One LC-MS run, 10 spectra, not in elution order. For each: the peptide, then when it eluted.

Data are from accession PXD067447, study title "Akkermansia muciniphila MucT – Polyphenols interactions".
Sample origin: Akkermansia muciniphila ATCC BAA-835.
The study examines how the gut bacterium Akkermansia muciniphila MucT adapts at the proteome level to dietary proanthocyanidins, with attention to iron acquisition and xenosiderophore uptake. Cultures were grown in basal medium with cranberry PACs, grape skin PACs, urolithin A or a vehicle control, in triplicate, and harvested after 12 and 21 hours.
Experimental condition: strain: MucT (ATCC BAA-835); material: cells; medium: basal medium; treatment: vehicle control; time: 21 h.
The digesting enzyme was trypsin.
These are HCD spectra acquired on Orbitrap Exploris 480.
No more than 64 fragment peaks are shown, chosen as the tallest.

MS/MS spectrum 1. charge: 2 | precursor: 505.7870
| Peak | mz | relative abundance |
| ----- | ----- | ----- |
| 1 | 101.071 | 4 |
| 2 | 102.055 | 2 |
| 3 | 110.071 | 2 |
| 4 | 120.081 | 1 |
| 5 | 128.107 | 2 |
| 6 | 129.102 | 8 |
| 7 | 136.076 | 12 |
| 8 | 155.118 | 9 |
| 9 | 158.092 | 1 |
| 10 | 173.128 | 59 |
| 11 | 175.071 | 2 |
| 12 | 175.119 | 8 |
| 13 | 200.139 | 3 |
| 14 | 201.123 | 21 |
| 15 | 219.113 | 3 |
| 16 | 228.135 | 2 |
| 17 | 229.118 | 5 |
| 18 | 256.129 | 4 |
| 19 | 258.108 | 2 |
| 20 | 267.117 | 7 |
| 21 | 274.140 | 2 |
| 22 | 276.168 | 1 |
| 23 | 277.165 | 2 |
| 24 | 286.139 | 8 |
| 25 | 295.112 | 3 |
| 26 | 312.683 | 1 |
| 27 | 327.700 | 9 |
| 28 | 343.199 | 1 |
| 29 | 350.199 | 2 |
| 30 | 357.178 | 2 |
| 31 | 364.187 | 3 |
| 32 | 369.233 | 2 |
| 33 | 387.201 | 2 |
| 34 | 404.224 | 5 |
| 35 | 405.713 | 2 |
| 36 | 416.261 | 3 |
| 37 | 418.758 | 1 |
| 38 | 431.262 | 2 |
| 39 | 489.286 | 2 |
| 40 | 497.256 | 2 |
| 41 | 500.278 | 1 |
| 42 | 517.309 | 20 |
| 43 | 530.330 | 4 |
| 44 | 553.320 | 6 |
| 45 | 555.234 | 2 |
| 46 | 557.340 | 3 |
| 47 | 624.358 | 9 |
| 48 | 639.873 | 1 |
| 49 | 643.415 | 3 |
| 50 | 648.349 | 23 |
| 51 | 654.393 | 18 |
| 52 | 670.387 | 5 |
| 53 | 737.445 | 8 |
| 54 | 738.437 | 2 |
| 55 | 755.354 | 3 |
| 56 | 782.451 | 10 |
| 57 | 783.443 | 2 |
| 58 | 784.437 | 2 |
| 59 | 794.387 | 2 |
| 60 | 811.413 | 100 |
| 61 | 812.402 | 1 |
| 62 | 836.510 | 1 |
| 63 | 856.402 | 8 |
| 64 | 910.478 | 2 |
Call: DLGAPPLTAR
P(correct): 99%
Annotated peaks:
201.123 → a2
654.393 → y6
782.451 → y8
327.700 → y6++
286.139 → b3
175.119 → y1
229.118 → b2
557.340 → y5
357.178 → b4
158.092 → y1-NH3
Likely co-fragmented peptide: TVYMLQTR, 2+, precursor 506.27. Ions: y2 276.168, b3 364.187, y3 404.224, y4 517.309, y5 648.349, y6 811.413, y7 910.478
Recorded at 22.2 min

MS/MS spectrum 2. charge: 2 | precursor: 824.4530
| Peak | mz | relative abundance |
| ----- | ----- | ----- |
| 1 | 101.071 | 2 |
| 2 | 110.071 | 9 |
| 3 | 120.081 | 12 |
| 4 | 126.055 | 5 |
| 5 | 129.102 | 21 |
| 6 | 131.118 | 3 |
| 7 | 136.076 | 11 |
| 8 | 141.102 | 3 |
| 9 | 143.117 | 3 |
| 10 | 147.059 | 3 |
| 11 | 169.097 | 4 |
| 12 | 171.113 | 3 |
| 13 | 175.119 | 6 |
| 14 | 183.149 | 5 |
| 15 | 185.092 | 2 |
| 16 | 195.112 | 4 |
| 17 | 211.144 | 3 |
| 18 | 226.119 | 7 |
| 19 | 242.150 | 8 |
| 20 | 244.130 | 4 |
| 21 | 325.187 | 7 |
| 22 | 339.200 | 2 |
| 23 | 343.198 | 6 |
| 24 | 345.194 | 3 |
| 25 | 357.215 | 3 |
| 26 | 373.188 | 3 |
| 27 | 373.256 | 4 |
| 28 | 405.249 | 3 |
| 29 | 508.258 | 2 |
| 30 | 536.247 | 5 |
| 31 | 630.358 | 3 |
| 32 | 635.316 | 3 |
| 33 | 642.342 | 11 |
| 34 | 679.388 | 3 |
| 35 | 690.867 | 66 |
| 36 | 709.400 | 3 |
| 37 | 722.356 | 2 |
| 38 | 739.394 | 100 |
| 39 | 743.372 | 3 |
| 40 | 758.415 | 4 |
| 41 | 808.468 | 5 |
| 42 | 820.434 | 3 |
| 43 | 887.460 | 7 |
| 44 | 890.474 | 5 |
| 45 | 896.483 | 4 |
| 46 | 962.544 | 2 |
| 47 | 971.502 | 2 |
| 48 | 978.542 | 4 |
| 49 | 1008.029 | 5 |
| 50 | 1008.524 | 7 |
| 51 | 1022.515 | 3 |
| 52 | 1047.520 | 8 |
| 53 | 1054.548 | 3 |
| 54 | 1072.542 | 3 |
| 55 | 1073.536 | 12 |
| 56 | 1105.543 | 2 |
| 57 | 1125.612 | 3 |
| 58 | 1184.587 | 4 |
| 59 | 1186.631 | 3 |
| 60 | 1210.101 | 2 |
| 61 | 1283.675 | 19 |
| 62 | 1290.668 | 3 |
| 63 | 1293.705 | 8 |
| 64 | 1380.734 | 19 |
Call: VAPPPIWEQAADVVR
P(correct): 90%
Annotated peaks:
739.394 → y13++
690.867 → y12++
1283.675 → y11
1380.734 → y12
1073.536 → y9
642.342 → y11++
887.460 → y8
175.119 → y1
183.149 → int(PI-CO)
890.474 → b8
758.415 → y7
373.256 → y3
195.112 → int(PP)
169.097 → int(AP)
405.249 → int(PPPI)
141.102 → int(AP-CO)
171.113 → b2
1186.631 → y10
211.144 → int(PI)
1072.542 → b10-NH3
630.358 → y6
143.117 → a2
101.071 → imm(Q)
Recorded at 38.8 min

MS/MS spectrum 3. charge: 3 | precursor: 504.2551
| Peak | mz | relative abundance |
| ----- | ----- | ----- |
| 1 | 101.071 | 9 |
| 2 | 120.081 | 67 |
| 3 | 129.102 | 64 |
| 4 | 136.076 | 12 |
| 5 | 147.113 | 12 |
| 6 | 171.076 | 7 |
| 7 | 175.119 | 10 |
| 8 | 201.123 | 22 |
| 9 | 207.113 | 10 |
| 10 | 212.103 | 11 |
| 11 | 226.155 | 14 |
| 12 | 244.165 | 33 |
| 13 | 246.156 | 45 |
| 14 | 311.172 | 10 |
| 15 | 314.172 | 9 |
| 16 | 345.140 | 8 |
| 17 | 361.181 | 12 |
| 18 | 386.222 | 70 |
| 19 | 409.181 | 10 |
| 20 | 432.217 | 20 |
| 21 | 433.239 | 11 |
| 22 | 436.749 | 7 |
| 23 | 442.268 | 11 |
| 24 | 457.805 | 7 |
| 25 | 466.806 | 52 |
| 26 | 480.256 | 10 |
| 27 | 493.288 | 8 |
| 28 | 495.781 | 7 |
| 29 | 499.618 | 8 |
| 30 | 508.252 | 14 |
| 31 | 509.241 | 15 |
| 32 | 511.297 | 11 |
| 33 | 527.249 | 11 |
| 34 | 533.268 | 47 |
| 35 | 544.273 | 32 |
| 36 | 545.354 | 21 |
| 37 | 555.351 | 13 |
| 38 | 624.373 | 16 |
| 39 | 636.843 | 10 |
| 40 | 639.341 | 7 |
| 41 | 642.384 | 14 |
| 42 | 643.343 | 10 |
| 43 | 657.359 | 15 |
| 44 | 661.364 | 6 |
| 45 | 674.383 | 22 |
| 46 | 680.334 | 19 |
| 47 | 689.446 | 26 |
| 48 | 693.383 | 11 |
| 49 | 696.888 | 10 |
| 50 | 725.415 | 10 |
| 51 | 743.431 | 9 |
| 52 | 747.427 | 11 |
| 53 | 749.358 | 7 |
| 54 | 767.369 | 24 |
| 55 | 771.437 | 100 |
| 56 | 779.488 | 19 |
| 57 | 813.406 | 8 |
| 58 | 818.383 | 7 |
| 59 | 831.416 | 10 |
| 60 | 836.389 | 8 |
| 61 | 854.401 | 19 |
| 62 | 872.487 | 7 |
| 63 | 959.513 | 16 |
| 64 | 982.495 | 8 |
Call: KASEQISSFTADAR
P(correct): 99%
Annotated peaks:
120.081 → imm(F)
533.268 → y5
246.156 → y2
544.273 → b5
767.369 → y7
432.217 → y4
854.401 → y8
680.334 → y6
657.359 → b6
361.181 → y3
527.249 → b5-NH3
831.416 → b8
175.119 → y1
101.071 → imm(Q)
813.406 → b8-H2O
836.389 → y8-H2O
345.140 → int(SEQ)
639.341 → b6-H2O
749.358 → y7-H2O
Recorded at 17.9 min

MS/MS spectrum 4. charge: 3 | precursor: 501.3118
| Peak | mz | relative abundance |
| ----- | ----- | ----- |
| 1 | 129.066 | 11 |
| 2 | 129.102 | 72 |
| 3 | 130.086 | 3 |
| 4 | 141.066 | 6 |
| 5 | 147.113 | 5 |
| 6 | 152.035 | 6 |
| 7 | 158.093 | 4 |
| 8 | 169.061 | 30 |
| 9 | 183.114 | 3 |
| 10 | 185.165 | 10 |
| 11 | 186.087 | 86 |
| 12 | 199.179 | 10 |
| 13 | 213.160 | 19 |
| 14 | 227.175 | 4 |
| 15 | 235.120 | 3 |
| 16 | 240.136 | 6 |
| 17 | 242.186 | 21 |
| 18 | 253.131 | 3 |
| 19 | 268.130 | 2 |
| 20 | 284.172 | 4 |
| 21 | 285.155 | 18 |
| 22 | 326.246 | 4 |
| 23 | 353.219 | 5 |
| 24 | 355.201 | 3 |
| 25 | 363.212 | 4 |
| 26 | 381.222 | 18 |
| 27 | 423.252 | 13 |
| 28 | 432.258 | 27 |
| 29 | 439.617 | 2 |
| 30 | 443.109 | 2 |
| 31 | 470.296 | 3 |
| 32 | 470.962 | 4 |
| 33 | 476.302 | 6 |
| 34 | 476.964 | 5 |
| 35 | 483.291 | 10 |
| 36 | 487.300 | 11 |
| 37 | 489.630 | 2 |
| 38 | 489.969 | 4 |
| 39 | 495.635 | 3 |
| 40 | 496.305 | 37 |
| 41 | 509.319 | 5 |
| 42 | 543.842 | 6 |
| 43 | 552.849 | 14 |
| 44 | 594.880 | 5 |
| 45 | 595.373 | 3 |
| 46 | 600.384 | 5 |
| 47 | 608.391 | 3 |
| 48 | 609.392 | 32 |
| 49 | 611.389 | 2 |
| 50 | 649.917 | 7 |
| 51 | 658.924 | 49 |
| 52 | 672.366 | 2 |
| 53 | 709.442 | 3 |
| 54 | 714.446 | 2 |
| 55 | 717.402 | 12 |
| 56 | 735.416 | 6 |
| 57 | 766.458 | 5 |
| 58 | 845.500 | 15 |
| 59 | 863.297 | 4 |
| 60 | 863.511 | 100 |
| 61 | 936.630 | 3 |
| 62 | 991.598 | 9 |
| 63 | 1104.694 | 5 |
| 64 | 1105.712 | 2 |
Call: GQVIIKPGTVKPHK
P(correct): 99%
Annotated peaks:
863.511 → y8
186.087 → b2
129.102 → y1-H2O
658.924 → y12++
496.305 → y9++
609.392 → y11++
169.061 → b2-NH3
432.258 → y8++
242.186 → int(IK)
213.160 → int(VI)
381.222 → y3
285.155 → b3
845.500 → y8-H2O
552.849 → y10++
423.252 → y8-H2O++
487.300 → y9-H2O++
185.165 → int(VI-CO)
199.179 → int(II-CO)
483.291 → int(PGTVK)
991.598 → y9
649.917 → y12-H2O++
543.842 → y10-H2O++
766.458 → y7
1104.694 → y10
509.319 → y4
147.113 → y1
600.384 → y11-H2O++
363.212 → y3-H2O
158.093 → a2
326.246 → int(VII)
284.172 → y2
227.175 → int(II)
709.442 → y6
130.086 → y1-NH3
235.120 → int(PH)
495.635 → parent-NH3+++
608.391 → y5
714.446 → y13-NH3++
439.617 → y12+++
268.130 → b3-NH3
Recorded at 10.0 min

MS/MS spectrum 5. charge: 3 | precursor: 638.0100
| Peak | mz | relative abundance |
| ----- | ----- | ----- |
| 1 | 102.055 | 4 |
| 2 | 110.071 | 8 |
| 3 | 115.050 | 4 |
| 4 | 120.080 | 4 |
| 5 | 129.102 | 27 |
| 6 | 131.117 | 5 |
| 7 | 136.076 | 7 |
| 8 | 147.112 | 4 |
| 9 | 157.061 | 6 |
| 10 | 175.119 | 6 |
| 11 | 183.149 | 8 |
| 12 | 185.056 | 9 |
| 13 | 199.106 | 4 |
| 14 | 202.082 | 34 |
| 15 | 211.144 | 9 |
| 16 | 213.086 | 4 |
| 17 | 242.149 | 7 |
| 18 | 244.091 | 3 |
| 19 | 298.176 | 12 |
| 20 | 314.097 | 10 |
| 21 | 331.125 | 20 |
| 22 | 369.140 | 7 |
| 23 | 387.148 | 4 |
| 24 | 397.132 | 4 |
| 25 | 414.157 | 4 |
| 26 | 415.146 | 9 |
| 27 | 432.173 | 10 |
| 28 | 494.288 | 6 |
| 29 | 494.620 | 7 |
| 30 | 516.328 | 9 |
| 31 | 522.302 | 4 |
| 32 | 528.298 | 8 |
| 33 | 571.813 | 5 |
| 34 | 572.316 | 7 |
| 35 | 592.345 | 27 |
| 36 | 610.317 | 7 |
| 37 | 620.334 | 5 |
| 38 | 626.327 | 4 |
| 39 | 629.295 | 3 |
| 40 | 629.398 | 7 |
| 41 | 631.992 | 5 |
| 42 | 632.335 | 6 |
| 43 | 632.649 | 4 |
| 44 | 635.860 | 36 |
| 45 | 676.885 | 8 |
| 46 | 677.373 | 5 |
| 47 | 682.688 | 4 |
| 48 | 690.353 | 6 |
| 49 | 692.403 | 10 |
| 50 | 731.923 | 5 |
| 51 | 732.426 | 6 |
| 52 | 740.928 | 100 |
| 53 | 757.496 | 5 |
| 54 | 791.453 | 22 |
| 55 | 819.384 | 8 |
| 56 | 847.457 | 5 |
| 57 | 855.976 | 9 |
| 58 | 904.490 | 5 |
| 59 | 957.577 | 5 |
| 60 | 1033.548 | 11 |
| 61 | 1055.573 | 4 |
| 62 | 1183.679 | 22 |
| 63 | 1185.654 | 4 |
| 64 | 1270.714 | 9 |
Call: SNETPLSPEAEKLAAARK
P(correct): 99%
Annotated peaks:
740.928 → y14++
635.860 → y12++
202.082 → b2
592.345 → y11++
129.102 → y1-H2O
1183.679 → y11
791.453 → y15++
331.125 → b3
298.176 → int(PLS)
692.403 → y13++
432.173 → b4
314.097 → b3-NH3
415.146 → b4-NH3
185.056 → b2-NH3
1270.714 → y12
211.144 → int(PL)
855.976 → y16++
516.328 → y5
183.149 → int(PL-CO)
732.426 → y14-H2O++ iso1
632.335 → parent-NH3+++
731.923 → y14-H2O++
957.577 → y9
904.490 → y17-NH3++
757.496 → y7
847.457 → y16-NH3++
199.106 → int(TP)
147.112 → y1
102.055 → imm(E)
414.157 → b4-H2O
244.091 → int(NE)
Recorded at 19.8 min

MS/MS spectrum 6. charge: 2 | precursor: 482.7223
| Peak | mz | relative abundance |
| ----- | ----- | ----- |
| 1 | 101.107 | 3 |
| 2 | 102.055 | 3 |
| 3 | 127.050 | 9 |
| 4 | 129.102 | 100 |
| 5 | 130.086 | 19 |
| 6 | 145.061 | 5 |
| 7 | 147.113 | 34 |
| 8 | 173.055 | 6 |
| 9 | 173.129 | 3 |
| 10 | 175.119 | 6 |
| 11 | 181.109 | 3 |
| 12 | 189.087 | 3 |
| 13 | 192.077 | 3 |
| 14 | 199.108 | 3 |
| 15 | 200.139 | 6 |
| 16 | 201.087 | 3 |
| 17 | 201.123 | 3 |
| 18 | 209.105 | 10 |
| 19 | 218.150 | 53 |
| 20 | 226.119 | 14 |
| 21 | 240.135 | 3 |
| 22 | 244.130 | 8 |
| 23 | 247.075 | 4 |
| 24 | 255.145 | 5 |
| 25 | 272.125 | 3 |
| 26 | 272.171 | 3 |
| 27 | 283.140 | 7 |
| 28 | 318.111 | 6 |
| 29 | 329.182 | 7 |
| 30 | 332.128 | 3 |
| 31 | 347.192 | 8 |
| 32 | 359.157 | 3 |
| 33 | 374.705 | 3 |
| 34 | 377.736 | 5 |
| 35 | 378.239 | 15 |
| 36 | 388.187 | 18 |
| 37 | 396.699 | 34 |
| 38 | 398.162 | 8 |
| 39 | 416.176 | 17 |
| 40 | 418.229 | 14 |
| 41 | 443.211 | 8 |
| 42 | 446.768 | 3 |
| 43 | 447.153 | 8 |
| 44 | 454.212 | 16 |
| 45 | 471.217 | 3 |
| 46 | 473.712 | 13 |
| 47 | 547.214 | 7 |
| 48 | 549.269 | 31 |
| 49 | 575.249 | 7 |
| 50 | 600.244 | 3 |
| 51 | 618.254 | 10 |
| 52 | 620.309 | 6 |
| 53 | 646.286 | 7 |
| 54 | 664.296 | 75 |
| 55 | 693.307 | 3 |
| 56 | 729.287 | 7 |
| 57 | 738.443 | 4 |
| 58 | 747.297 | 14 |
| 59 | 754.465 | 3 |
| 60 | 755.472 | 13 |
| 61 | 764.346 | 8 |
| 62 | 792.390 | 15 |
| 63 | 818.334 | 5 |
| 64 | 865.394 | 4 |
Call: GDKDMAEAK
P(correct): 90%
Annotated peaks:
129.102 → y1-H2O
664.296 → y6
218.150 → y2
396.699 → y7++
147.113 → y1
549.269 → y5
130.086 → y1-NH3
388.187 → y7-NH3++
416.176 → b4
454.212 → y8++
792.390 → y7
747.297 → b7
418.229 → y4
618.254 → b6
244.130 → int(DK)
347.192 → y3
447.153 → int(DMAE)
398.162 → b4-H2O
547.214 → b5
329.182 → y3-H2O
729.287 → b7-H2O
283.140 → b3-H2O
646.286 → y6-H2O
200.139 → y2-H2O
318.111 → int(DMA)
173.055 → b2
818.334 → b8
145.061 → a2
247.075 → int(DM)
102.055 → imm(E)
201.123 → y2-NH3
101.107 → imm(K)
272.125 → int(AEA)
201.087 → int(AE)
332.128 → int(MAE)
600.244 → b6-H2O
359.157 → int(DKD)
Recorded at 7.0 min

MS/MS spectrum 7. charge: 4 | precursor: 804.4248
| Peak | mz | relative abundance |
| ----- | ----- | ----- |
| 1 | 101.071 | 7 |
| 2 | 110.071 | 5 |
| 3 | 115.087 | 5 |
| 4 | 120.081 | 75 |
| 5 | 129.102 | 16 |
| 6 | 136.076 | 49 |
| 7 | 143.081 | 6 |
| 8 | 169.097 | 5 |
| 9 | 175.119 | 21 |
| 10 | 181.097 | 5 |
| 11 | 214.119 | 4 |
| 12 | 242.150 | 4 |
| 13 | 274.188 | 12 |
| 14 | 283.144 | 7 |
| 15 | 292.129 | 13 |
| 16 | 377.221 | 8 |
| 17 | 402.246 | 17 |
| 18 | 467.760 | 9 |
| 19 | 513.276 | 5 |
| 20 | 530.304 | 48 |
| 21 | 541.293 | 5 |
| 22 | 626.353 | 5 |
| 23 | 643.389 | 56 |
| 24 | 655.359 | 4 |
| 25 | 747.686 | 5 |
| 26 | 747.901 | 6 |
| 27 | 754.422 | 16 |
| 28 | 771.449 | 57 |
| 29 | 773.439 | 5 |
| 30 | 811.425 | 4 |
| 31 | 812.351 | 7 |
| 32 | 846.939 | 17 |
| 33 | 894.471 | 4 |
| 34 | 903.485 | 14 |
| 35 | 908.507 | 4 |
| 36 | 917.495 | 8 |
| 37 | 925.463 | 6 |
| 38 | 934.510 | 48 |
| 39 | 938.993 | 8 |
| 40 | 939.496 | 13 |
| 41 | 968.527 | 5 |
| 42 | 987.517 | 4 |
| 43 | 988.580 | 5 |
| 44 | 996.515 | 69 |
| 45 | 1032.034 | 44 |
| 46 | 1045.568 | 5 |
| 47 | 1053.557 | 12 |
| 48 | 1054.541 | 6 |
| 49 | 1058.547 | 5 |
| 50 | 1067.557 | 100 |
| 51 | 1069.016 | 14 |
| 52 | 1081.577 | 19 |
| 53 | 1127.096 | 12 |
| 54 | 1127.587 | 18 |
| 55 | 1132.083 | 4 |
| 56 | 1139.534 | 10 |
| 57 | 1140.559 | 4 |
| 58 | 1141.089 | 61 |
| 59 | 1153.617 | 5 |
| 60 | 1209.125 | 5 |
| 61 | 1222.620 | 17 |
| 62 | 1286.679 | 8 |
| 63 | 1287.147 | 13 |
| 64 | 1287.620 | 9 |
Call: ETFRYDLVDVVRQALADAAFYQLQQVR
P(correct): 99%
Annotated peaks:
1067.557 → b19++
120.081 → imm(F)
996.515 → b17++
1141.089 → b20++
771.449 → y6
643.389 → y5
136.076 → imm(Y)
530.304 → y4
934.510 → y7
1032.034 → b18++
175.119 → y1
1081.577 → y8
846.939 → b14++
402.246 → y3
1222.620 → b21++
754.422 → y6-NH3
903.485 → b15++
292.129 → int(YQ)
939.496 → y16++
274.188 → y2
1139.534 → b9
467.760 → y7++
938.993 → b16++
917.495 → y7-NH3
812.351 → b6
101.071 → imm(Q)
143.081 → int(AA)
541.293 → y8++
1058.547 → b19-H2O++
513.276 → y4-NH3
115.087 → int(AA-CO)
987.517 → b17-H2O++
894.471 → y23+++
811.425 → b13++
242.150 → int(QL)
1132.083 → b20-H2O++
Recorded at 56.4 min

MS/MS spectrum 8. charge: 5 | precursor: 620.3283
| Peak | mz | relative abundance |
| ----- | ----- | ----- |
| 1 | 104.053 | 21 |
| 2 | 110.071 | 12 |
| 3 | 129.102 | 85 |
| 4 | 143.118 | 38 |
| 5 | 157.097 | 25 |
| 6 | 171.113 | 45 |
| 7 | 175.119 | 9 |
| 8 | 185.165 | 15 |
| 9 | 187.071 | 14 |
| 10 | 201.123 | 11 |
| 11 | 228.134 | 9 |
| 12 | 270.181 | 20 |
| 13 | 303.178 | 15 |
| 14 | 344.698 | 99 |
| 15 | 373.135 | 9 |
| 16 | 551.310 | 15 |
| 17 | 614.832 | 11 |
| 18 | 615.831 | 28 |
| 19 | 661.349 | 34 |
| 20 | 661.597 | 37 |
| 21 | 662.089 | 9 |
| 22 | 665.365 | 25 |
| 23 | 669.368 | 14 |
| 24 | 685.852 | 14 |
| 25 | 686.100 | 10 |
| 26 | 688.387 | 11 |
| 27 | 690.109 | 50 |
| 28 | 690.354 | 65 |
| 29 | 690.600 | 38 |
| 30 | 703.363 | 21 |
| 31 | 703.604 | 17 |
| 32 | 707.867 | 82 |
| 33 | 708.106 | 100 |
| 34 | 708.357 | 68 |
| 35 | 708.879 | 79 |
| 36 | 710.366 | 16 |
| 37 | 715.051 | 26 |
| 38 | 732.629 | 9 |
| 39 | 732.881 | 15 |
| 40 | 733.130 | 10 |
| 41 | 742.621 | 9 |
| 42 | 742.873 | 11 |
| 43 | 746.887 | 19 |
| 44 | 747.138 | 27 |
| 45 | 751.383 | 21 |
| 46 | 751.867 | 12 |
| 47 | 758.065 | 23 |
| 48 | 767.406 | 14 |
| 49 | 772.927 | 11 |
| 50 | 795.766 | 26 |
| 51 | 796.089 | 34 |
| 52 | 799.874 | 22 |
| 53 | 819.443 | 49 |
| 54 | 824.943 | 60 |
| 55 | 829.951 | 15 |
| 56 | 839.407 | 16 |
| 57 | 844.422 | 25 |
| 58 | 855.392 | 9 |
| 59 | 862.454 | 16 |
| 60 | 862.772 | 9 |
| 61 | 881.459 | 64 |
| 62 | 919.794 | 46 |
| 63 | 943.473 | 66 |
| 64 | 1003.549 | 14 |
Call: LGVADGEALEHSFLNKSVESAQKRVEQR
P(correct): 99%
Annotated peaks:
708.879 → y12++
943.473 → y25+++
881.459 → y23+++
819.443 → y21+++
919.794 → y24+++
171.113 → b2
143.118 → a2
615.831 → y10++
795.766 → y20+++
715.051 → y18+++
665.365 → y11++
758.065 → y19+++
270.181 → b3
862.454 → y22+++
551.310 → y9++
303.178 → y2
829.951 → y14++
669.368 → y17+++
1003.549 → y17++
110.071 → imm(H)
772.927 → y13++
373.135 → int(ADGE)
175.119 → y1
228.134 → int(GVA)
Recorded at 30.5 min

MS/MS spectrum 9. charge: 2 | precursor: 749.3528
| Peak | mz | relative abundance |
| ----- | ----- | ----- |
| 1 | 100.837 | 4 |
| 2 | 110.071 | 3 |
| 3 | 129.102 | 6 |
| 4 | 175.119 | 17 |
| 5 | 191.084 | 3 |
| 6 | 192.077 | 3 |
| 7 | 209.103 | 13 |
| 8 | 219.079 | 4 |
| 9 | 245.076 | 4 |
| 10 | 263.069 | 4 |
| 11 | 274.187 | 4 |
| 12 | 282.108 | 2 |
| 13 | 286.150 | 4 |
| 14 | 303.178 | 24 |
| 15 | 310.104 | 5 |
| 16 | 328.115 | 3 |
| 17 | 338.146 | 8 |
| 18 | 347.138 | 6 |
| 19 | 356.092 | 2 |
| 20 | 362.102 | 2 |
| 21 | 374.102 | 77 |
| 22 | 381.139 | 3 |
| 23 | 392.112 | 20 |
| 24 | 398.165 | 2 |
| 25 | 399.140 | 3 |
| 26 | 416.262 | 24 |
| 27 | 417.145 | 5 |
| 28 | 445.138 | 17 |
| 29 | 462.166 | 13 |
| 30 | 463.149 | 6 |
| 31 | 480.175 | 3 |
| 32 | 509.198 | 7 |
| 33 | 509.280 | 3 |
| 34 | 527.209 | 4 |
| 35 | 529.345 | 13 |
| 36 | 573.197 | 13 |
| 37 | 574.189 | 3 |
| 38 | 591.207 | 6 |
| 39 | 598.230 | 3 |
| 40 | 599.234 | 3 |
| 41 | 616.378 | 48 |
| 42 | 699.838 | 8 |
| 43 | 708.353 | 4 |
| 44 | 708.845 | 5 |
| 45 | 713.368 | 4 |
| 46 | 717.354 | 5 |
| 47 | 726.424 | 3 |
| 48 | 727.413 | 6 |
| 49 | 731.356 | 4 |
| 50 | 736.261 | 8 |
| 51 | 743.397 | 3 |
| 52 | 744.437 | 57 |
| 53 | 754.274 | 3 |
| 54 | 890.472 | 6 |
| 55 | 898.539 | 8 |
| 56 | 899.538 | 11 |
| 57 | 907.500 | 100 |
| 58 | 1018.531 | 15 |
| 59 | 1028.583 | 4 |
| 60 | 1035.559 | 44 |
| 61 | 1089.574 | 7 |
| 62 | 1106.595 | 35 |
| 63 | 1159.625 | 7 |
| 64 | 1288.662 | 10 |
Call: EDM[+15.9949]AQYQSLIQR
P(correct): 99%
Annotated peaks:
907.500 → y7
374.102 → b3-H2O
744.437 → y6
616.378 → y5
1035.559 → y8
1106.595 → y9
416.262 → y3
303.178 → y2
392.112 → b3
445.138 → b4-H2O
175.119 → y1
1018.531 → y8-NH3
529.345 → y4
462.166 → int(DM[+15.9949]AQ)
573.197 → b5-H2O
736.261 → b6-H2O
1089.574 → y9-NH3
347.138 → int(M[+15.9949]AQ)
727.413 → y6-NH3
463.149 → b4
591.207 → b5
890.472 → y7-NH3
717.354 → parent-CH4SO++
245.076 → b2
286.150 → y2-NH3
527.209 → b5-CH4SO
263.069 → int(DM[+15.9949])
219.079 → int(M[+15.9949]A)
191.084 → int(M[+15.9949]A-CO)
726.424 → y6-H2O
754.274 → b6
328.115 → b3-CH4SO
509.280 → y8-H2O++
Recorded at 24.1 min

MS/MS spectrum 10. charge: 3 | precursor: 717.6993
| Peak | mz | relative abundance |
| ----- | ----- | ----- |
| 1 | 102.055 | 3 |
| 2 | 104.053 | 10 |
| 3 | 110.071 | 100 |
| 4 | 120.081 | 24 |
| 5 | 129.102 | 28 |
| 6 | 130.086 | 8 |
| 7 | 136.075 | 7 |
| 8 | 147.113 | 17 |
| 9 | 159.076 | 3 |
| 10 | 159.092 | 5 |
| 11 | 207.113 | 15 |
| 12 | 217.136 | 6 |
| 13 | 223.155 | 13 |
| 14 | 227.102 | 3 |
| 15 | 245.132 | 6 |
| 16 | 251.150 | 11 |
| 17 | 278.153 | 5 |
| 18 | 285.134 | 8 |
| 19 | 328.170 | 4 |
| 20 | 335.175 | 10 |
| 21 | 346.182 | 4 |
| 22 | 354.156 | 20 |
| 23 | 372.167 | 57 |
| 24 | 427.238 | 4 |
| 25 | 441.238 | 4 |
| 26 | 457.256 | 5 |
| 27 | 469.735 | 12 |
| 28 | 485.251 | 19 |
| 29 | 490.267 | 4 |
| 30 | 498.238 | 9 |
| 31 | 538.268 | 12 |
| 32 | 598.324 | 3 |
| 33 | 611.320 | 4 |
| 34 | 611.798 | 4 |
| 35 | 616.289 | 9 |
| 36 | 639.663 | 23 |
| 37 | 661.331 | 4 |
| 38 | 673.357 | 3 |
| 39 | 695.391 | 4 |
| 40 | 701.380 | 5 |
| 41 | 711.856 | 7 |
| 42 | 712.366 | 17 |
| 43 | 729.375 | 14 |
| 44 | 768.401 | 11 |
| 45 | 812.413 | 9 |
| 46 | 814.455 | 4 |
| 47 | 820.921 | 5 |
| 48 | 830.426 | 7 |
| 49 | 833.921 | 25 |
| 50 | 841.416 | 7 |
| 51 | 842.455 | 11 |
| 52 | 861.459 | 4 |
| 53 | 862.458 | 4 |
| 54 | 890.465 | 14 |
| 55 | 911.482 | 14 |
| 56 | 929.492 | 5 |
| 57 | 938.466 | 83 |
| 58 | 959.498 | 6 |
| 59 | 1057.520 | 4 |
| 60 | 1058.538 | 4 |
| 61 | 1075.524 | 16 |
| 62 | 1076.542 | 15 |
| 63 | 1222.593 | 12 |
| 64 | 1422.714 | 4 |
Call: SFHIMLTVFHPETLYGMK
P(correct): 99%
Annotated peaks:
110.071 → imm(H)
938.466 → y8
372.167 → b3
129.102 → y1-H2O
833.921 → y14++
120.081 → imm(F)
639.663 → y16+++
354.156 → b3-H2O
485.251 → b4
147.113 → y1
712.366 → y6
1075.524 → y9
207.113 → a2
890.465 → y15++
911.482 → b8-H2O
729.375 → b6
223.155 → int(HI-CO)
1222.593 → y10
469.735 → y8++
538.268 → y9++
251.150 → int(HI)
768.401 → y13++
335.175 → y3
104.053 → imm(M)
812.413 → b7-H2O
616.289 → b5
498.238 → y4
130.086 → y1-NH3
285.134 → int(FH)
136.075 → imm(Y)
830.426 → b7
841.416 → y7
711.856 → y12++
245.132 → int(IM)
217.136 → int(IM-CO)
701.380 → a6
929.492 → b8
278.153 → y2
457.256 → a4
328.170 → int(MLT-H2O)
661.331 → y11++
611.798 → y10++
441.238 → int(PETL)
346.182 → int(MLT)
1422.714 → y12
1057.520 → y9-H2O
611.320 → y5
1058.538 → b9-H2O
227.102 → int(PE)
102.055 → imm(E)
Recorded at 39.5 min